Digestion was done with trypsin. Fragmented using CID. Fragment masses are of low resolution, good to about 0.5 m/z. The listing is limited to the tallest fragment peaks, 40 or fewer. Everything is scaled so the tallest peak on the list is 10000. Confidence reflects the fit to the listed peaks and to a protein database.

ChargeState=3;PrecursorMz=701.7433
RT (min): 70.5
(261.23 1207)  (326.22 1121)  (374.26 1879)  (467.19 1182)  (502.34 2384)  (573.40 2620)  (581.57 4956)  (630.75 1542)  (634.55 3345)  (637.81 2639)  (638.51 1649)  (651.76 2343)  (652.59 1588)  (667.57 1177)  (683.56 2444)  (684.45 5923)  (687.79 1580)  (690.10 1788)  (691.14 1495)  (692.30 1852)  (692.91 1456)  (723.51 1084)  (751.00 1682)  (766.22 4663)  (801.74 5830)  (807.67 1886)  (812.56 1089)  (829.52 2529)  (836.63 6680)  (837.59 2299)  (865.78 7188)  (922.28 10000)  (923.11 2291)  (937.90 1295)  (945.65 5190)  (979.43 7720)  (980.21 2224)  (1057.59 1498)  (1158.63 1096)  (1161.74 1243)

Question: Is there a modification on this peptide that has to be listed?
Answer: No, there is none to report.

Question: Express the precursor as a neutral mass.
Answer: The m/z less the proton mass (1.00728), all multiplied by 3, is 2102.208 Da.

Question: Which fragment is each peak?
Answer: 261.23 y2, 374.26 y3, 502.34 y4, 573.40 y5, 829.52 y7, 1057.59 y9, 634.55 y11²⁺, 723.51 b7, 836.63 b8, 1161.74 b11, 581.57 b11²⁺, 637.81 b12²⁺, 766.22 b14²⁺, 801.74 b15²⁺, 865.78 b16²⁺, 922.28 b17²⁺, 979.43 b18²⁺, 684.45 y6-NH3, 812.56 y7-NH3, 837.59 b8+i

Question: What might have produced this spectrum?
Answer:
* KGPVLIDIPIDIQQAQINK, probability 99%

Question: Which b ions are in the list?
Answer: b7, b8, b11, b12, b14, b15, b16, b17 and b18.